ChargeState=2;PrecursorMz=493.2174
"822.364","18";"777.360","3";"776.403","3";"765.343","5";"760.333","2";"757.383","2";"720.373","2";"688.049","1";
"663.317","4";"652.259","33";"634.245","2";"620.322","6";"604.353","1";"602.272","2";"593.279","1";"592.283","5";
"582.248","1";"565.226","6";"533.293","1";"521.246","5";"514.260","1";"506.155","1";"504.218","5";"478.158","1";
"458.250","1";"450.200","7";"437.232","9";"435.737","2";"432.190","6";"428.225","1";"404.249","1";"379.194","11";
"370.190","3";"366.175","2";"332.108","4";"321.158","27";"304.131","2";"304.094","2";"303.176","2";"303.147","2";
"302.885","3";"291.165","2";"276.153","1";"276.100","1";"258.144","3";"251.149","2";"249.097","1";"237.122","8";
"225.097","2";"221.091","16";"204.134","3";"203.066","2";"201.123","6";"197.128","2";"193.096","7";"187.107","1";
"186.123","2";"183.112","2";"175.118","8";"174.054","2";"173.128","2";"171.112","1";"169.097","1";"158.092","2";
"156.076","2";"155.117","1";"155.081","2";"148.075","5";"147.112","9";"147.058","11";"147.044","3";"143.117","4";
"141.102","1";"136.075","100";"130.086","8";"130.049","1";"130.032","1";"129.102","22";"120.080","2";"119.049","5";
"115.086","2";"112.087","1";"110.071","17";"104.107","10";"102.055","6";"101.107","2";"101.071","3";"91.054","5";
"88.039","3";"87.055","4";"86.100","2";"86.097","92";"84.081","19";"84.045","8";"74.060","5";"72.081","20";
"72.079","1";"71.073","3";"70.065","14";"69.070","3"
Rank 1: YGISDEC(pam)K
Estimated confidence: 90%
Mods: propionamide on C7
Calculated mass: 984.4222 Da
Explained intensity: 63%
Cleavages seen: 7 of 7
Taxon: Mus musculus
Observed mass: 984.420 Da
Order not fixed by the main ion series: none
Assignments: 84.045 (imm. E-H2O); 84.081 (imm. K-NH3); 86.097 (imm. L/I); 88.039 (imm. D); 101.107 (imm. K); 102.055 (imm. E); 129.102 (y1-H2O); 130.086 (y1-NH3); 136.075 (imm. Y); 143.117 (internal GI-CO); 147.112 (y1); 171.112 (internal GI); 173.128 (internal IS-CO); 183.112 (internal IS-H2O); 193.096 (a2); 201.123 (internal IS); 203.066 (internal SD); 221.091 (b2); 258.144 (internal GIS); 276.100 (internal EC(pam)-CO); 303.147 (y2-H2O); 304.094 (internal EC(pam)); 304.131 (y2-NH3); 321.158 (y2); 332.108 (internal SDE); 432.190 (y3-H2O); 450.200 (y3); 506.155 (internal SDEC(pam)); 565.226 (y4); 634.245 (y5-H2O); 652.259 (y5); 765.343 (y6); 822.364 (y7)

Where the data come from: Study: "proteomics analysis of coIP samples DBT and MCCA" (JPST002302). Taxonomy: Mus musculus. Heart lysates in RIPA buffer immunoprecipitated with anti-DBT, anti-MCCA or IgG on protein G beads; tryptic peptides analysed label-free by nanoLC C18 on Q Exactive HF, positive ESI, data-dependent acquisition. Sample conditions: genotype: wild type; treatment: anti-MCCA antibody pull-down. Peptides were generated by digestion with trypsin. Peptides were fragmented with HCD.